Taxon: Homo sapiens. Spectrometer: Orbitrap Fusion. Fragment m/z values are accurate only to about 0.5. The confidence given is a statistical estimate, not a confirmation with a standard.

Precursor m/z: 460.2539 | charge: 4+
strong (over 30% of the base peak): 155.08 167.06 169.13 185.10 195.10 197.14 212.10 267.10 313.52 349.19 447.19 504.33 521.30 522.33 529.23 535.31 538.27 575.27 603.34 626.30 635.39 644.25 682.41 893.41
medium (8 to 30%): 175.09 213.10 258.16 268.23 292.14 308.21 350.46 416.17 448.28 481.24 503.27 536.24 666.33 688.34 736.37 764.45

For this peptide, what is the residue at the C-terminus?
Lysine (K).

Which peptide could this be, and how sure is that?
K(+8)ISSNPNPVVQMSVGHK(+8), probability 99%

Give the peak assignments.
169.13: b3²⁺; 155.08: y1; 521.30: b5-NH3; 893.41: y8; 349.19: y3; 635.39: b6; 447.19: y8²⁺; 535.31: y5; 538.27: b5; 292.14: y2; 666.33: y6; 448.28: y4; 175.09: y3²⁺; 736.37: b14-H2O²⁺

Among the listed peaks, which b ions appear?
b3, b5 and b6.

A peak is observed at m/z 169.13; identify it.
mz=169.13; ion=b3²⁺; description=the first 3 residues (KIS), charge 2+